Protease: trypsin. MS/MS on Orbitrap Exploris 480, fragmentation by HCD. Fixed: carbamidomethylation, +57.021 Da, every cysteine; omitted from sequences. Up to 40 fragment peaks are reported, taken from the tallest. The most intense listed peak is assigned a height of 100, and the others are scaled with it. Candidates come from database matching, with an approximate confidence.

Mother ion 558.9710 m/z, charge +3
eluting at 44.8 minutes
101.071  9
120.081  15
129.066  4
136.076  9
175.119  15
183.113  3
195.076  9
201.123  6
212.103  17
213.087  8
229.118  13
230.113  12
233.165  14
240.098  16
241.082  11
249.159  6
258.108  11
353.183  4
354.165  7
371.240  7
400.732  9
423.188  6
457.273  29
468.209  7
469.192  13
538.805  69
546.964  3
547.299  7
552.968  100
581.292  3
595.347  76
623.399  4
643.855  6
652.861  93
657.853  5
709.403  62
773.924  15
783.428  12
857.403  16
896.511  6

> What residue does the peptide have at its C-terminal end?
Arginine, i.e. R.

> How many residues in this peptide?
13 residues long.

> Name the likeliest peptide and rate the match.
QELDLYICLRPVR, confident

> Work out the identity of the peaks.
175.119 -> y1, 371.240 -> y3, 400.732 -> y6++, 457.273 -> y7++, 538.805 -> y8++, 595.347 -> y9++, 652.861 -> y10++, 709.403 -> y11++, 773.924 -> y12++, 258.108 -> b2, 623.399 -> y5-NH3, 783.428 -> y6-NH3, 896.511 -> y7-NH3, 643.855 -> y10-H2O++, 240.098 -> b2-H2O, 241.082 -> b2-NH3, 353.183 -> b3-H2O, 354.165 -> b3-NH3, 468.209 -> b4-H2O, 469.192 -> b4-NH3, 581.292 -> b5-H2O, 101.071 -> a1, 230.113 -> a2, 552.968 -> precursor-H2O+++, 201.123 -> int. LD-CO, 229.118 -> int. LD, 136.076 -> immonium Y

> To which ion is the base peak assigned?
m/z 552.968 is assigned as precursor-H2O+++, that is, the whole peptide after loss of water.

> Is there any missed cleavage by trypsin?
No.

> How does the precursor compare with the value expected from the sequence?
Theory gives m/z 558.9714; the error is then -0.7 ppm.

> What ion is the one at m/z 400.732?
You are looking at y6++ at m/z 400.732, which corresponds to the last 6 residues (CLRPVR), charge 2+.